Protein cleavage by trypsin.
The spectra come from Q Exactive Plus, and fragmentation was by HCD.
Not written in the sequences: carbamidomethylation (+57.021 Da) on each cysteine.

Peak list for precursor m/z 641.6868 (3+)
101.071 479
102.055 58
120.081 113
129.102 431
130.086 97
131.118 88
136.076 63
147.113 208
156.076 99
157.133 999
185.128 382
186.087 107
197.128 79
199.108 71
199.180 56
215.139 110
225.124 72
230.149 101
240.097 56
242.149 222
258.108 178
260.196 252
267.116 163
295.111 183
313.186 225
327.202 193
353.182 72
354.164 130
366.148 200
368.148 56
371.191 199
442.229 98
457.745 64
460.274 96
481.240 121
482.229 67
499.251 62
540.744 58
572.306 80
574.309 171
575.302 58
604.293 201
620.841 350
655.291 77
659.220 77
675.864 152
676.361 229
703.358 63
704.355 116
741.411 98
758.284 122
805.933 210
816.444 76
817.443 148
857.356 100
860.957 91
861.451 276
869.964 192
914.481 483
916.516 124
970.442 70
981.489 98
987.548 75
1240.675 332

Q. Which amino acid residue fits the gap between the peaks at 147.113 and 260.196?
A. The residue mass of leucine or isoleucine (L/I) is 113.084, which matches the gap of 113.083.

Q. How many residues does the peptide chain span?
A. Its length is 17 residues.

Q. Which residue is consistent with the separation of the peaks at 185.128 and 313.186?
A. The gap amounts to 128.058; the matching residue is glutamine (Q) at residue mass 128.059.

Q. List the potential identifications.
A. ALQELQPTKPLEDAEIK
Certainty: 99%

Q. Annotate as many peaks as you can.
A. 157.133 is a2, 914.481 is y8, 101.071 is imm. Q, 129.102 is y1-18, 185.128 is b2, 620.841 is y11^2, 1240.675 is y11, 861.451 is y15-17^2, 260.196 is y2, 676.361 is y12-17^2, 313.186 is b3, 242.149 is internal-LQ, 805.933 is y14^2, 147.113 is y1, 371.191 is internal-LQE, 327.202 is internal-PTK, 869.964 is y15^2, 258.108 is internal-QE, 675.864 is y12-18^2, 230.149 is internal-TK, 442.229 is b4, 741.411 is y13^2, 130.086 is y1-17, 460.274 is y4, 860.957 is y15-18^2, 655.291 is internal-PLEDAE, 353.182 is internal-LQE-18, 199.108 is internal-PT, 457.745 is y8^2, 499.251 is internal-QELQ, 102.055 is imm. E, 575.302 is y5, 240.097 is internal-QE-18

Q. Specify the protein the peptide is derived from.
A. ERBB-3 BINDING PROTEIN 1 (AXG93_1774s1310, A0A176W361), residues 346 to 362.

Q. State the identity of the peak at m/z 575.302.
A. Assignment for m/z 575.302: y5, i.e. the last 5 residues (DAEIK), charge 1+.

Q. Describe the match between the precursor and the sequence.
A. The error is +1.3 ppm relative to the theoretical m/z of 641.6860.

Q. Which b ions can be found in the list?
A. b2, b3 and b4.